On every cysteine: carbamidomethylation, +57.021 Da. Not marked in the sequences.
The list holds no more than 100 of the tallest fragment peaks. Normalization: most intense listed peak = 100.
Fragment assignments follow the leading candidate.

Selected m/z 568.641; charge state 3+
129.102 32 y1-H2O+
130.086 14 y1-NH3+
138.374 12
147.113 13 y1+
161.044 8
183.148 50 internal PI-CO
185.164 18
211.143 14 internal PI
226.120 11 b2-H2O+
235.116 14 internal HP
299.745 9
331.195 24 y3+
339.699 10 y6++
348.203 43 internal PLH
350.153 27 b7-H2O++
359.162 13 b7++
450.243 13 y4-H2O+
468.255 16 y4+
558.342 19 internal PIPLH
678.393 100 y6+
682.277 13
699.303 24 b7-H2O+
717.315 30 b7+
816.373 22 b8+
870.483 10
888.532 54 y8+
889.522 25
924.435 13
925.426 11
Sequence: DKSNGQSVPIPLHPSK, 90%
Mods: none; Calculated monoisotopic mass: 1702.9002 Da; Source protein: Uncharacterized protein (ASPBRDRAFT_37390, A0A1L9V2Y9); Position in protein: 32-47; Protein's organism: Aspergillus brasiliensis; Precursor neutral mass: 1702.901 Da; Order not shown by the fragments: D1-S7, P9-I10, P11-L12, P14-S15

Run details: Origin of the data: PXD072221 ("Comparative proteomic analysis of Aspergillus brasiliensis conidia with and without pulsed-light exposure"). The analysed material came from Aspergillus brasiliensis CBS 101740. The sample: strain: CBS 101740; material: conidia; treatment: pulsed light; dose: 1.24 J/cm2. Cleaved with trypsin. The data come from Q Exactive HF.